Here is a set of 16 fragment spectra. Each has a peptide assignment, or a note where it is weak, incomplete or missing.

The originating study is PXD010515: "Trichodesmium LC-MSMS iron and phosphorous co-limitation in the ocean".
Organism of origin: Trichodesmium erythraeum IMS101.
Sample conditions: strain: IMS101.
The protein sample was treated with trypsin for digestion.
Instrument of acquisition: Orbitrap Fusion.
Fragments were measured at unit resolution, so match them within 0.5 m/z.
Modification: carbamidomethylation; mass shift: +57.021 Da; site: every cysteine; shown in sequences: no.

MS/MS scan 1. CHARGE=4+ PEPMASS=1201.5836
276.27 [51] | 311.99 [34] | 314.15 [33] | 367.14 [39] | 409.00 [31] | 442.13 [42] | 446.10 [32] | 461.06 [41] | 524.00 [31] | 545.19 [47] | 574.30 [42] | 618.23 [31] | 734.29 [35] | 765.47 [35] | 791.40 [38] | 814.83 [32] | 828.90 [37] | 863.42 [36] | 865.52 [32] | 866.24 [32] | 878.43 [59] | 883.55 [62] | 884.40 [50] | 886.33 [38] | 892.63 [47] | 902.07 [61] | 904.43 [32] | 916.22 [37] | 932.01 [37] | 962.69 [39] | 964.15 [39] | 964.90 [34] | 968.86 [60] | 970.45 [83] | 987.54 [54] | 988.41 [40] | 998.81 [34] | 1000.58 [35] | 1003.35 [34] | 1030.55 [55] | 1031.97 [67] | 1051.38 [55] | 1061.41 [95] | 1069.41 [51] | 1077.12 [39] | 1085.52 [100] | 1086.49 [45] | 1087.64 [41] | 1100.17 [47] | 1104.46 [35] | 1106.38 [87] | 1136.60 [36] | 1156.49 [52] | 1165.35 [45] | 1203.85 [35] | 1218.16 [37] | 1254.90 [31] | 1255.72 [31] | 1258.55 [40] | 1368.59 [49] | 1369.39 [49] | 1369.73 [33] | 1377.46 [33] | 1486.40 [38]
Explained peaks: no assignments
Best hit: unidentified

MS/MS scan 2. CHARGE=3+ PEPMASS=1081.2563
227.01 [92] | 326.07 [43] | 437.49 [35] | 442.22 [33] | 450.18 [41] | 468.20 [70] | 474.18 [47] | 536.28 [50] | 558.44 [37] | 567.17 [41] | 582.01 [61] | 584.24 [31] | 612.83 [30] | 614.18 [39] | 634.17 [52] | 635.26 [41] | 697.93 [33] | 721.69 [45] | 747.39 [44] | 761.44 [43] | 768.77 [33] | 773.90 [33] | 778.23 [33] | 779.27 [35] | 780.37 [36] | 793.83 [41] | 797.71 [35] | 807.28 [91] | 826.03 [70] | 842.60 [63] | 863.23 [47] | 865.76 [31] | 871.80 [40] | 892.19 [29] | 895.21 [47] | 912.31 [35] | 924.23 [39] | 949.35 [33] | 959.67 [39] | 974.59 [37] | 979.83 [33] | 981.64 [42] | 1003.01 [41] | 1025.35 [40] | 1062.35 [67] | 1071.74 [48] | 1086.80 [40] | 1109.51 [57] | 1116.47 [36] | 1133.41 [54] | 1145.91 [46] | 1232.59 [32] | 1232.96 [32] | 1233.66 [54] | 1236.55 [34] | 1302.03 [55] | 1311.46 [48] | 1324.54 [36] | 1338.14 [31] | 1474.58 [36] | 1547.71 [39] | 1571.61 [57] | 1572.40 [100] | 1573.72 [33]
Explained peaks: no assignments
Best hit: unassigned

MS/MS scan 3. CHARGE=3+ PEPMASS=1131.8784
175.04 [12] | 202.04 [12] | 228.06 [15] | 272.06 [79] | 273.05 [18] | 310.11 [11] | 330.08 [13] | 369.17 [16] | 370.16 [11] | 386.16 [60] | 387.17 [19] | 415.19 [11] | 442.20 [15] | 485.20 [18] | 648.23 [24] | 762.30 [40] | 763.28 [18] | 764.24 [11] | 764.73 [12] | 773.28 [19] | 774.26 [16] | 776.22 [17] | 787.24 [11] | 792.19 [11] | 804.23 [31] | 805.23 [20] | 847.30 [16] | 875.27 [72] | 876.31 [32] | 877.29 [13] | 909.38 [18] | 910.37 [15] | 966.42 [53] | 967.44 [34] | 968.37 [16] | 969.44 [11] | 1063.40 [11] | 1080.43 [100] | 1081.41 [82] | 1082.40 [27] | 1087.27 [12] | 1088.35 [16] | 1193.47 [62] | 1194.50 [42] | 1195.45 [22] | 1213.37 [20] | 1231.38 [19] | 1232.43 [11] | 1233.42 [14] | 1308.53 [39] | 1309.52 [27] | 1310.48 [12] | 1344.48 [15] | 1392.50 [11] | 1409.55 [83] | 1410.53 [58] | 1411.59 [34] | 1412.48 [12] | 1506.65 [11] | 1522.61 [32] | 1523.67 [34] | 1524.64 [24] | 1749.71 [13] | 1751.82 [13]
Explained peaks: no assignments
Best hit: unidentified

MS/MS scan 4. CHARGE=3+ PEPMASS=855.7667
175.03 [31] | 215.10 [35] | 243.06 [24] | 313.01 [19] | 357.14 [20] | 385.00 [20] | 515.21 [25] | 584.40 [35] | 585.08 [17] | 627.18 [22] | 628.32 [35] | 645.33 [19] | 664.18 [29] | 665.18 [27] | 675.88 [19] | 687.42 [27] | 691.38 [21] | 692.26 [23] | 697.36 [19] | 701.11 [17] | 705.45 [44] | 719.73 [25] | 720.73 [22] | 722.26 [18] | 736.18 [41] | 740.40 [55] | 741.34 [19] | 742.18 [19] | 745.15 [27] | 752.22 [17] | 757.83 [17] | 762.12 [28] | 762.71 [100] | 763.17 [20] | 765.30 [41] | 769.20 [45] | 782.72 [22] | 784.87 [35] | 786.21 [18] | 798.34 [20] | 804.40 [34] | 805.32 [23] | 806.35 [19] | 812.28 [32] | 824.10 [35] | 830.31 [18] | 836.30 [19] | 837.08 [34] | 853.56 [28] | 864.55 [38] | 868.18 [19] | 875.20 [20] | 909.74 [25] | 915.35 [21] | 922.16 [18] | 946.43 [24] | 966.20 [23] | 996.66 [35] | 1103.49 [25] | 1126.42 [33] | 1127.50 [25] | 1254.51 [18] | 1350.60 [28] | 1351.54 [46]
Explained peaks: y1 +R (175.03), y5 (691.38), y6 +L (804.40), y9 +DAI (1103.49), b2 +EL (243.06), b6 (762.12), b8-NH3 (915.35), a2 (215.10)
Best hit: ELIENYGLSEVQSDAILQM(+15.99)QLR (0.50)

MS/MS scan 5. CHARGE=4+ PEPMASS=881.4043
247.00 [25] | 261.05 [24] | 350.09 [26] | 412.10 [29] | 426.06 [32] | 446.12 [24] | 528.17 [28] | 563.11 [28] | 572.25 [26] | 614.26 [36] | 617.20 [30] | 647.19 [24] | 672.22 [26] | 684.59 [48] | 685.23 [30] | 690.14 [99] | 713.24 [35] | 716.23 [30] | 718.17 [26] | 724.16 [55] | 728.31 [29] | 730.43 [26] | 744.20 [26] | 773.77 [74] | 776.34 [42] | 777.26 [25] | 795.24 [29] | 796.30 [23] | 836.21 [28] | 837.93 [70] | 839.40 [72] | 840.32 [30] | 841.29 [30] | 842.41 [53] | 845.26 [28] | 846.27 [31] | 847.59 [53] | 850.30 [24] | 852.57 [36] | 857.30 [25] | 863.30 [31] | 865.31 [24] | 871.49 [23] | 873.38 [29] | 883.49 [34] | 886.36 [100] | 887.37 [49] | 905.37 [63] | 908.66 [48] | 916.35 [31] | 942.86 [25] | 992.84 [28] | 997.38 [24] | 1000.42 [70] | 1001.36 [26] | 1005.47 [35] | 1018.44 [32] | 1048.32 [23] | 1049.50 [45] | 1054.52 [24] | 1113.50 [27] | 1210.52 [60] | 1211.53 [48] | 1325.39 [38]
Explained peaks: no assignments
Best hit: unidentified

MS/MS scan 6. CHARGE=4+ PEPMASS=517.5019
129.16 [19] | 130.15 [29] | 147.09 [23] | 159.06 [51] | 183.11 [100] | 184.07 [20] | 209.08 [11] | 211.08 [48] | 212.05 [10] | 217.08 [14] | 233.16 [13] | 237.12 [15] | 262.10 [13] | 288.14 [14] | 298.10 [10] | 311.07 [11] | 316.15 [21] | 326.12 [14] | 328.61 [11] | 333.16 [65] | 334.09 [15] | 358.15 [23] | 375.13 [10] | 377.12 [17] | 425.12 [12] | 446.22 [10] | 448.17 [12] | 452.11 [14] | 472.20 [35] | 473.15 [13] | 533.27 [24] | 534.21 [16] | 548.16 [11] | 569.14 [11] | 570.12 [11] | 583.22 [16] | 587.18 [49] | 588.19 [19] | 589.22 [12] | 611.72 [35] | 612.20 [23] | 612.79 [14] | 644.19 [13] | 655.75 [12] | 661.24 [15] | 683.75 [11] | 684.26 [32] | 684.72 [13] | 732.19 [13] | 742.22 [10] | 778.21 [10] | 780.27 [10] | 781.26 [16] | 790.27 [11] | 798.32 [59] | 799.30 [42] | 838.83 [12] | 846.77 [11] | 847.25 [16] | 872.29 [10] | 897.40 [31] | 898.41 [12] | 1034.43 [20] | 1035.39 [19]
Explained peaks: no assignments
Best hit: not identified

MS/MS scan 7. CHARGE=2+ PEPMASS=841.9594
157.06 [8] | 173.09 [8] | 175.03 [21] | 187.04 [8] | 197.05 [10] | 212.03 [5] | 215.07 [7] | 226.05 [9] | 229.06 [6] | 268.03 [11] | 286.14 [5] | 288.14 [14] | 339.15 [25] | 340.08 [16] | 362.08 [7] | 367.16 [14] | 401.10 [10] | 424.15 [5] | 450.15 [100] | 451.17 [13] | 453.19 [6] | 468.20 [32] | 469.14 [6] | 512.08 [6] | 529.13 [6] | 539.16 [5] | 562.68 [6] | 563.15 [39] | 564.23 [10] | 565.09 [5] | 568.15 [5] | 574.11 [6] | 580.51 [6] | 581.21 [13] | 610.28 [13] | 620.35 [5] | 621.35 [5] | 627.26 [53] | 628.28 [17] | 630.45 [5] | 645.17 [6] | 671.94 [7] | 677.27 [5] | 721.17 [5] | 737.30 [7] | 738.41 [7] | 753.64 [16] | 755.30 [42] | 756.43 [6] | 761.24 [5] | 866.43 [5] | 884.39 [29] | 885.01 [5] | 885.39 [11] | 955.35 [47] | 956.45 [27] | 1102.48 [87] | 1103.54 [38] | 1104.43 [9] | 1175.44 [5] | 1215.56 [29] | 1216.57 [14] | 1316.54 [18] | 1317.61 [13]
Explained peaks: no assignments
Best hit: no confident match

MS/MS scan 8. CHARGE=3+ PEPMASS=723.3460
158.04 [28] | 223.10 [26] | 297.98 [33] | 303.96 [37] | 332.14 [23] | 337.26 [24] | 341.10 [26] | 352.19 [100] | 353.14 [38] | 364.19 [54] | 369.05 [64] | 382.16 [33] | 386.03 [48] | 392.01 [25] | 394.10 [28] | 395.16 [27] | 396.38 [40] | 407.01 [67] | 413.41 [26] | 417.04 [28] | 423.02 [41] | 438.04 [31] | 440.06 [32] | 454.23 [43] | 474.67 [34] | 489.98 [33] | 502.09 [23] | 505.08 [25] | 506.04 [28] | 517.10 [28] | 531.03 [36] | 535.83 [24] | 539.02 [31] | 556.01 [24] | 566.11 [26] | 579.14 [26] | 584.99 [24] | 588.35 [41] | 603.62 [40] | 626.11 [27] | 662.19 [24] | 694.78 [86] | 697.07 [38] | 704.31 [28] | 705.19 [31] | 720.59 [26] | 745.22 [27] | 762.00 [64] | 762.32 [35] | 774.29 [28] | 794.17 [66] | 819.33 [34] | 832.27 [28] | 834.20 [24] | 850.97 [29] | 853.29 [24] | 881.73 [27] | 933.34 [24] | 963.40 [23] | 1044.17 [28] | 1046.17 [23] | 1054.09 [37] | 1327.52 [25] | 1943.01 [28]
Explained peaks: no assignments
Best hit: not identified

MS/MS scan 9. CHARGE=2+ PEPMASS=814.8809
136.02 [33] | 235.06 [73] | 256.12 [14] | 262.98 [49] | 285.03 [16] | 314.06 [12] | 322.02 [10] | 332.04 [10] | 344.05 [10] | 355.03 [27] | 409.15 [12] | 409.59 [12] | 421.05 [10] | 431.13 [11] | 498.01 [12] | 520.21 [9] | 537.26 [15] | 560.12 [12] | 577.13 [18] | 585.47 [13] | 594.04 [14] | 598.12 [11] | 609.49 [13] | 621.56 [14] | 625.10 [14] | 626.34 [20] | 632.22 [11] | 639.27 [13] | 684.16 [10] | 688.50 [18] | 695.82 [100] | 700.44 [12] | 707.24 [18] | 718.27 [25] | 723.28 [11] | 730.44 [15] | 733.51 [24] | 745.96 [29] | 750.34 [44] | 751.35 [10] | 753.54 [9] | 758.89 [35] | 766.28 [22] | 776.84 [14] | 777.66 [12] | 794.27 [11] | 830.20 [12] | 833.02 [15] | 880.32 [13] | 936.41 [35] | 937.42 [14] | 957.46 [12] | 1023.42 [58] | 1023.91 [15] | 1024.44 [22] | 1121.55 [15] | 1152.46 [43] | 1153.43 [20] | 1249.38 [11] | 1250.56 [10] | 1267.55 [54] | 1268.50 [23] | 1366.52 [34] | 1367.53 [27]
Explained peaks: no assignments
Best hit: unassigned

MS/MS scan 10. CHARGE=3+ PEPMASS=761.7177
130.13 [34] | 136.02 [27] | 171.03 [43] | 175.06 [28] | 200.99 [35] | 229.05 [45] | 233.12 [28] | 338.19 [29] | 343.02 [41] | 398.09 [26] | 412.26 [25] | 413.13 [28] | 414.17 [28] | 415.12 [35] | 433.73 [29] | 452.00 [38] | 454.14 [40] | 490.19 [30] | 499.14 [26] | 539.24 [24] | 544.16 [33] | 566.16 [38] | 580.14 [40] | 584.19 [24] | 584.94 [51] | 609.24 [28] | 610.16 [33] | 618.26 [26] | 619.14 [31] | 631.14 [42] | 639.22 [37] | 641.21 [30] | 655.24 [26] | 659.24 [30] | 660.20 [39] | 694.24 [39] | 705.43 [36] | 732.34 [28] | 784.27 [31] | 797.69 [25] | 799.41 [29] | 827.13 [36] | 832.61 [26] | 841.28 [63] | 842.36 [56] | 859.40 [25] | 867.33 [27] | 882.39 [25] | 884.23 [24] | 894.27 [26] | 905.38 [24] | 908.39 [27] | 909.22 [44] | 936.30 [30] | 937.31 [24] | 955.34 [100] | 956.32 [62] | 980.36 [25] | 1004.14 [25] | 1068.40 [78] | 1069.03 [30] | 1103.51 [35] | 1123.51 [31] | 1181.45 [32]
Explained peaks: y1 +R (175.06), y2 +Y (338.19), y3 +N (452.00), y4 +Q (580.14), y5 +N (694.24), y6 +F (841.28), y7 +N (955.34), y8 +I (1068.40), y9 +I (1181.45), b5 (544.16), b4-H2O (413.13), b6-NH3 (584.19), b8-NH3 (784.27), immonium Y (136.02), y7 isotope (956.32)
Best hit: NSQTLGSLTAEIINFNQNYR (0.99)
Precursor mass error: +0.9 ppm
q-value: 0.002
Taxon: Trichodesmium erythraeum

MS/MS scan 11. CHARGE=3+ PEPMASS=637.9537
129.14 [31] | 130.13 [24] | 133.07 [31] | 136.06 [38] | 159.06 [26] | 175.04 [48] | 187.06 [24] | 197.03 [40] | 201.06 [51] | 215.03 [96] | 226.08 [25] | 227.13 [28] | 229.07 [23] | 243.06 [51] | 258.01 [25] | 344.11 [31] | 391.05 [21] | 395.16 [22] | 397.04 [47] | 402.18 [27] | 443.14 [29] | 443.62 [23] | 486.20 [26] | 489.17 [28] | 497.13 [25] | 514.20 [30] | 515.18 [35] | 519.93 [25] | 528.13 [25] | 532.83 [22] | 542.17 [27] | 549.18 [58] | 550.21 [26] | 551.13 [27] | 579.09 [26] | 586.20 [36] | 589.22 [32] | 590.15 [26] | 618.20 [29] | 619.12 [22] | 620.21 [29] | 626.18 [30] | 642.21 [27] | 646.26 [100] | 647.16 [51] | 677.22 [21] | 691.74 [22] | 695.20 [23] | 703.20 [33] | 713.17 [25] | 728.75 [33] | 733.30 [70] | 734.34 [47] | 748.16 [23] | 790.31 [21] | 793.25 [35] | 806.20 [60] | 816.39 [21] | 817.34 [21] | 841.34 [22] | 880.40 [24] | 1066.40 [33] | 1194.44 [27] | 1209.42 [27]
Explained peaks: no assignments
Best hit: unknown

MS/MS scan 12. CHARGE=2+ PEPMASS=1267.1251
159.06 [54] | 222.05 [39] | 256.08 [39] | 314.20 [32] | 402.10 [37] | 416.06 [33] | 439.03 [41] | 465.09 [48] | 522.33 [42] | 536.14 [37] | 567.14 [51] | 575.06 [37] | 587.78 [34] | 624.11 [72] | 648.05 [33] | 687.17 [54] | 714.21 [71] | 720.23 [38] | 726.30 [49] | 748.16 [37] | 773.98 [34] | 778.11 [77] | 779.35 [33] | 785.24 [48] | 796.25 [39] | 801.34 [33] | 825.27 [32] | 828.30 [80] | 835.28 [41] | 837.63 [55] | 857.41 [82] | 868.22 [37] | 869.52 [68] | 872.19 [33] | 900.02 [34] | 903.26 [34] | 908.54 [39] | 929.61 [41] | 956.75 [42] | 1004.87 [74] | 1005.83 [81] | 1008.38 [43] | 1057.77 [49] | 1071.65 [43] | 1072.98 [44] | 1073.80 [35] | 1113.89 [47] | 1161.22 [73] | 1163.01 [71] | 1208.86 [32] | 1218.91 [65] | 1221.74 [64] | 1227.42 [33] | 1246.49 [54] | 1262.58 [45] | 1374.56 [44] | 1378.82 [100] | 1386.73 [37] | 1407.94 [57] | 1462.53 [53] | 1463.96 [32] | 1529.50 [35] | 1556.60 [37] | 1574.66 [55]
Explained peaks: no assignments
Best hit: unidentified

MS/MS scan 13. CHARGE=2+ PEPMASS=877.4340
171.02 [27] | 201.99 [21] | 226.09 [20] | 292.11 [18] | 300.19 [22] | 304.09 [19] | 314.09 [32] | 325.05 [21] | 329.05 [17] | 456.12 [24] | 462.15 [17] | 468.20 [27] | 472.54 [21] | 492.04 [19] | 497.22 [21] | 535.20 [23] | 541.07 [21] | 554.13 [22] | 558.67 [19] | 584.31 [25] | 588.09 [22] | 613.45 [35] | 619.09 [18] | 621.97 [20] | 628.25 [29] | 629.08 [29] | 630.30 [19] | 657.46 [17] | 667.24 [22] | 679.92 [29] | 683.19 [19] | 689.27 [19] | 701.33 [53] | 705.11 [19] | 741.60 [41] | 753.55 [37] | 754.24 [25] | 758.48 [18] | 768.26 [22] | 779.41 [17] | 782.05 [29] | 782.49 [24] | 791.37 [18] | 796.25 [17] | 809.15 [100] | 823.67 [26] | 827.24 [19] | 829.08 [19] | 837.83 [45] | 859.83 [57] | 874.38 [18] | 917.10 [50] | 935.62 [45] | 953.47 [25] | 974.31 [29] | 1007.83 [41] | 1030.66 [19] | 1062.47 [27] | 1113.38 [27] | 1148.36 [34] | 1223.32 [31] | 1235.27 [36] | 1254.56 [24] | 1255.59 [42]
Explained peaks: no assignments
Best hit: unassigned

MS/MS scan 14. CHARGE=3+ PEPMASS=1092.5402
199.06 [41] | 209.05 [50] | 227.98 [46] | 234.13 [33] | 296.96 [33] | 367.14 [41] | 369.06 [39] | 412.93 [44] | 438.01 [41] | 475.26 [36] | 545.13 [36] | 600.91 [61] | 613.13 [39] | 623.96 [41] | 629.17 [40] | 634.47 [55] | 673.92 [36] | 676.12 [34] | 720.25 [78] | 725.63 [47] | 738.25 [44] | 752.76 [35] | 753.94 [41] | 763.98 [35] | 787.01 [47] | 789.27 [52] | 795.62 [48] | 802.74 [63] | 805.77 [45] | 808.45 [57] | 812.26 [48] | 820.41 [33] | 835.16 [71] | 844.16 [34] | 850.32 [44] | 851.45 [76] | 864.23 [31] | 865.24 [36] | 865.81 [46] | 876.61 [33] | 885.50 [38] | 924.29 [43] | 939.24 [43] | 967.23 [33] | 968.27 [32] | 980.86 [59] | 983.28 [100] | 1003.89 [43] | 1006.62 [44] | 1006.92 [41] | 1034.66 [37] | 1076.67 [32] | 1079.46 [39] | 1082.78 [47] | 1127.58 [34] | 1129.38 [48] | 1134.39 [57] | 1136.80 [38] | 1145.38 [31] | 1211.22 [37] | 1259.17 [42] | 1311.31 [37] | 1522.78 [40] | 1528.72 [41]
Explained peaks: no assignments
Best hit: no confident match

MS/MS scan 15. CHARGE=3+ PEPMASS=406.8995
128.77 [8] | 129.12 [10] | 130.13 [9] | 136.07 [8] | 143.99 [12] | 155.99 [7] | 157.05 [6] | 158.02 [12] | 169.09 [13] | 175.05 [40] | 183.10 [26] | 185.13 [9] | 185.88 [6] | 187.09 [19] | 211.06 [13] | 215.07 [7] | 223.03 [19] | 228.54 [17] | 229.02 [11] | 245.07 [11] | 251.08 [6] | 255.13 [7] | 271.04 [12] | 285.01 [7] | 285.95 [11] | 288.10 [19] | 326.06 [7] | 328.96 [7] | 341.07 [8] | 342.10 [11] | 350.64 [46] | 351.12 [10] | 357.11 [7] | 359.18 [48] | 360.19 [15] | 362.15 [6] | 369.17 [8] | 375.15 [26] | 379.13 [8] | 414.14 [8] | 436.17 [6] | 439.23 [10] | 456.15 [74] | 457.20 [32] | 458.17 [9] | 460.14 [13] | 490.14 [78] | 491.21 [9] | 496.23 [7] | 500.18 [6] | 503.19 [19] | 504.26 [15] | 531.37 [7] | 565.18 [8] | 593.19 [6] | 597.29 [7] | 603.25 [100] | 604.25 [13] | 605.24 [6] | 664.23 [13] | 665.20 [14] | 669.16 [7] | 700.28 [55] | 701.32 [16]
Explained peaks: y1 +R (175.05), y2 +L (288.10), y3 +A (359.18), y4 +P (456.15), y4++ (228.54), b2 +SY (251.08), b3 +K (379.13), b6 +VEG (664.23), y1-NH3 (158.02), y3-NH3 (342.10), y4-NH3 (439.23), b4-H2O (460.14), a2 (223.03), a3 (351.12), immonium Y (136.07), y3 isotope (360.19)
Best hit: SYKVEGVPALR (0.90)
Precursor mass error: -0.1 ppm

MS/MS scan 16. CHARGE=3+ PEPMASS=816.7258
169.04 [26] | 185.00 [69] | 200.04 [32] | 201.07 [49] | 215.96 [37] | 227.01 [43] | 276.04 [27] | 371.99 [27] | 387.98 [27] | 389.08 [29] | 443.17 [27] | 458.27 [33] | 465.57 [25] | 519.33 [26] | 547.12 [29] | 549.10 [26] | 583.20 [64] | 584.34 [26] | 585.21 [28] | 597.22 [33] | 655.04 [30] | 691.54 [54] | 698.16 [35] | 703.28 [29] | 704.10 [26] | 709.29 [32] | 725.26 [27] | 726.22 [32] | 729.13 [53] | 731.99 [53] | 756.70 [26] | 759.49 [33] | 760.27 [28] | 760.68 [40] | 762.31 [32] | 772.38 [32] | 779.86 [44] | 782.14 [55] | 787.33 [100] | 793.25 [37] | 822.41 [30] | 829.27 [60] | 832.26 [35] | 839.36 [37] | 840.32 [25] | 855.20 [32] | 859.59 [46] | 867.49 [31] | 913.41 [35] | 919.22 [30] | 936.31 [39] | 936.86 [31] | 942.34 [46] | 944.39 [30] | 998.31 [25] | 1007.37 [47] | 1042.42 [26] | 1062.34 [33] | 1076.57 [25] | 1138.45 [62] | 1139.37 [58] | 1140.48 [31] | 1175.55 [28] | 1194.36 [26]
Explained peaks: no assignments
Best hit: unknown